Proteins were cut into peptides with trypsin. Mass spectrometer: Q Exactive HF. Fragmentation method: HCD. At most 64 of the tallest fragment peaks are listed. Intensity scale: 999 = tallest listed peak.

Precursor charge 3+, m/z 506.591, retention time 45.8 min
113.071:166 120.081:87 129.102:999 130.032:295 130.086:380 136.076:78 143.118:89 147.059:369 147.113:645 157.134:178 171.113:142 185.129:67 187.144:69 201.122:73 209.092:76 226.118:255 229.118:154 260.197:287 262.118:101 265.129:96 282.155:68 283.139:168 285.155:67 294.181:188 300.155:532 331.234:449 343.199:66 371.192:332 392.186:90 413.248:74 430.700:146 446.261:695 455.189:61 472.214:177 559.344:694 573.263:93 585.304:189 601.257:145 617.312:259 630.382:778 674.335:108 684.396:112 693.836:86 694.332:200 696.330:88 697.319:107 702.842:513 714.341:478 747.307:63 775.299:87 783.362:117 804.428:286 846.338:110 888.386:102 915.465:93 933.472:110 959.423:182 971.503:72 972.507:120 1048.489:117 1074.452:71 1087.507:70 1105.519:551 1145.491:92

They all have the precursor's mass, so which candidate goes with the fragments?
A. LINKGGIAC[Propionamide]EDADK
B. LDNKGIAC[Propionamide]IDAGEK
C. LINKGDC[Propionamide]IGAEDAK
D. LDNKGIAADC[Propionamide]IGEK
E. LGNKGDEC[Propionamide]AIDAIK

Candidate E. The matched b and y ions number 2 for A, 3 for B, 2 for C, 4 for D and 20 for E.

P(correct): 0.90
Fragment matches: y1 at 147.113; y2 at 260.197; y3 at 331.234; y4 at 446.261; y5 at 559.344; y6 at 630.382; y7 at 804.428; y8 at 933.472; y9 at 1048.489; y10 at 1105.519; y11++ at 617.312; y12++ at 674.335; y13++ at 702.842; b2 at 171.113; b3 at 285.155; b4 at 413.248; b6 at 585.304; b7 at 714.341; b8 at 888.386; b9 at 959.423; y1-H2O at 129.102; y1-NH3 at 130.086; y8-H2O at 915.465; y10-H2O at 1087.507; y13-H2O++ at 693.836; y13-NH3++ at 694.332; b7-H2O at 696.330; b7-NH3 at 697.319; a2 at 143.118; internal-AI-CO at 157.134; internal-AI at 185.129; internal-ID-CO at 201.122; internal-ID at 229.118; internal-AID at 300.155; internal-AIDA at 371.192